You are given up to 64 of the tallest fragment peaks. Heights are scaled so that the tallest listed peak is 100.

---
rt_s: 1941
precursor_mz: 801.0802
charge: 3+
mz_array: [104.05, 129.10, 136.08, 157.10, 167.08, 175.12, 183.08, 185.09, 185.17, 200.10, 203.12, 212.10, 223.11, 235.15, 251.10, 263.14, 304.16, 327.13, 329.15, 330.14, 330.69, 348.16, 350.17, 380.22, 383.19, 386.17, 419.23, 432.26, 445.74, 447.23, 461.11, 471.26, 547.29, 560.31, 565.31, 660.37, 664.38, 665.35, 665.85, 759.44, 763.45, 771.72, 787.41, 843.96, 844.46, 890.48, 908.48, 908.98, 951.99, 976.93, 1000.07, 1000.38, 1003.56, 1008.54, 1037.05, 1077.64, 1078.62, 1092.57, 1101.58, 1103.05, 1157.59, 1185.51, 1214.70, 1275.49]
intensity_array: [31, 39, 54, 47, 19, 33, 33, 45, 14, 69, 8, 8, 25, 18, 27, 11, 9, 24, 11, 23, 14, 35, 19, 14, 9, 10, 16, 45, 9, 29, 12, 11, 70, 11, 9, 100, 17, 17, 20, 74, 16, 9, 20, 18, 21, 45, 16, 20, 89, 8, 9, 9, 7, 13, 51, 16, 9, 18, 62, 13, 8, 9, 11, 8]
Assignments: y1 +R at 175.12, y4 +NYL at 565.31, y5 +V at 664.38, y6 +V at 763.45, y8 +WK at 1077.64, y9 +H at 1214.70, y12^2 +TEE at 787.41, y13^2 +L at 843.96, y14^2 +E at 908.48, y15^2 +S at 951.99, y16^2 +I at 1008.54, y17^2 +G at 1037.05, y18^2 +E at 1101.58, b2 +AQ at 200.10, b3 +E at 329.15, b4 +G at 386.17, y18-18^2 at 1092.57, b2-17 at 183.08, Y immonium at 136.08, y13^2 isotope at 844.46, y14^2 isotope at 908.98
Best match: AQEGISELTEEHWKVVNYLR
Certainty: 99%
Modifications: none
Formula: C107H165N29O34
Monoisotopic mass: 2400.2074 Da
Error: +4.7 ppm
Termini: one end was not made by the enzyme
Residues whose order the peaks leave open: A1-Q2, T9-E11, W13-K14, N17-L19

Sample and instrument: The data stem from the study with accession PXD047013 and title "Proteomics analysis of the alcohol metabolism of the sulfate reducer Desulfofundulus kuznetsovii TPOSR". Source species: Desulfofundulus sp. TPOSR. The sample: strain: TPOSR (DSM 110707); genome: GCF_011393055.1; material: cells; treatment: lactate (20 mM) as electron donor; time: mid-exponential phase. Proteolysis was carried out with trypsin. Data were collected with HCD fragmentation on Orbitrap Exploris 480.